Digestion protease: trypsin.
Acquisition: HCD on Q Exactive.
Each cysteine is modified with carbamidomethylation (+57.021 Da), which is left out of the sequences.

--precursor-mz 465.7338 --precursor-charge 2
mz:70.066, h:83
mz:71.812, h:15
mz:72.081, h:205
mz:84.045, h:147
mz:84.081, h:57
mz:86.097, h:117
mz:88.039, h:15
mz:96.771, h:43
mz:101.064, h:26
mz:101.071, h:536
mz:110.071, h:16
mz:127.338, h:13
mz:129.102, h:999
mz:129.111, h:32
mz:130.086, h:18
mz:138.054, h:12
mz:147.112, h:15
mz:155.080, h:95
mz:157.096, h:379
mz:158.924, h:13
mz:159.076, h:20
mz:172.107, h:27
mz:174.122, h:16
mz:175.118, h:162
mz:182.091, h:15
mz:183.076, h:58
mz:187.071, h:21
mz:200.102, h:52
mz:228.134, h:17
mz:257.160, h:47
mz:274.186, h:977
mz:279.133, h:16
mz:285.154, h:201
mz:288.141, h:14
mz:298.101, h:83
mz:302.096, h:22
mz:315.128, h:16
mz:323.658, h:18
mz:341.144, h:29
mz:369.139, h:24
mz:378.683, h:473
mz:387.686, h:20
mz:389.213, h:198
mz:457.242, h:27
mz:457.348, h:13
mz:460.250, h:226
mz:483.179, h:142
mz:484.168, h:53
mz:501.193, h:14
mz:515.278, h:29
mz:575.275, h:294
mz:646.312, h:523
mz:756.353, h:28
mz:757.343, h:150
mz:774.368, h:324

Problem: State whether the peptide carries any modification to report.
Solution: Nope.

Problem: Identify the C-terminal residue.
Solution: R (arginine).

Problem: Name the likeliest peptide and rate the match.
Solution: GVQADADVR
Conf.: 99%

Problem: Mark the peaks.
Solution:
72.081 imm(V)
84.045 imm(Q-NH3)
88.039 imm(D)
101.071 imm(Q)
129.102 a2
129.111 imm(R)
157.096 b2
159.076 int AD-CO
172.107 int QA-CO
175.118 y1
187.071 int AD
200.102 int QA
228.134 int VQ
257.160 a3
274.186 y2
279.133 y5-H2O^2
285.154 b3
288.141 y5^2
302.096 int DAD
315.128 int QAD
323.658 y6^2
378.683 y7-H2O^2
387.686 y7^2
389.213 y3
460.250 y4
575.275 y5
646.312 y6
756.353 b8
757.343 y7-NH3
774.368 y7

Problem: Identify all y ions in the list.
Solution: y1, y2, y3, y4, y5, y6 and y7.

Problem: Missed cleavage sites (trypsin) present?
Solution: It has none.

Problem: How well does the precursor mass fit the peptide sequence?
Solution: From the calculated m/z, 465.7356, an error of -3.9 ppm follows.

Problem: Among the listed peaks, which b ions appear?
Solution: b2, b3 and b8.